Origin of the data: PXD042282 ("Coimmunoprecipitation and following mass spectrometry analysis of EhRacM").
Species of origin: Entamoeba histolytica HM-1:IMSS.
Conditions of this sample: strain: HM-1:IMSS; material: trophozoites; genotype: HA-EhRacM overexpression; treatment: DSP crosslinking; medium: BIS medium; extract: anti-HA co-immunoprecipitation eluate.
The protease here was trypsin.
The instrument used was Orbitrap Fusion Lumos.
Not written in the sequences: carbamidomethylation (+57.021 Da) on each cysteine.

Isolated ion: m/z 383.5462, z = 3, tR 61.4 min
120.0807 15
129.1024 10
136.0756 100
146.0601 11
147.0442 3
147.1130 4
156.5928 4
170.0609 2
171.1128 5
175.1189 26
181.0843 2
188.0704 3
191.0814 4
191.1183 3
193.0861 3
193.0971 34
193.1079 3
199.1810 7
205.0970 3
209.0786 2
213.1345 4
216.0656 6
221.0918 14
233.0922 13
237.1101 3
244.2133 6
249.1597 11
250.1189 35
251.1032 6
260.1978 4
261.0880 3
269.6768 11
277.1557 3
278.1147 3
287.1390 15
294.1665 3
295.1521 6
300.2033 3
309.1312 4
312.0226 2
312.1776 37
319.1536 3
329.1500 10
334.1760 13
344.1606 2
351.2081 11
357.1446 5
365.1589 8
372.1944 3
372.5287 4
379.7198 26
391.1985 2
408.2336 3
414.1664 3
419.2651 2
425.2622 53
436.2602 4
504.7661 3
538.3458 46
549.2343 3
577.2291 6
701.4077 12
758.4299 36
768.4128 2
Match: NYLGYLIHR
Probability correct: 99%
Modifications: none; Molecular formula: C54H81N15O13; Calculated monoisotopic mass: 1147.6138 Da; Precursor mass error: +2.6 ppm; Bonds covered: 7 of 8
Labelled peaks: 175.1189 y1, 312.1776 y2, 156.5928 y2^2, 425.2622 y3, 213.1345 y3^2, 538.3458 y4, 269.6768 y4^2, 701.4077 y5, 351.2081 y5^2, 758.4299 y6, 379.7198 y6^2, 436.2602 y7^2, 278.1147 b2, 391.1985 b3, 294.1665 y2-H2O, 295.1521 y2-NH3, 408.2336 y3-NH3, 261.0880 b2-NH3, 250.1189 a2, 171.1128 LG internal, 193.0971 GY-CO internal, 221.0918 GY internal, 249.1597 YL-CO internal, 277.1557 YL internal, 334.1760 YLG internal, 136.0756 imm. Y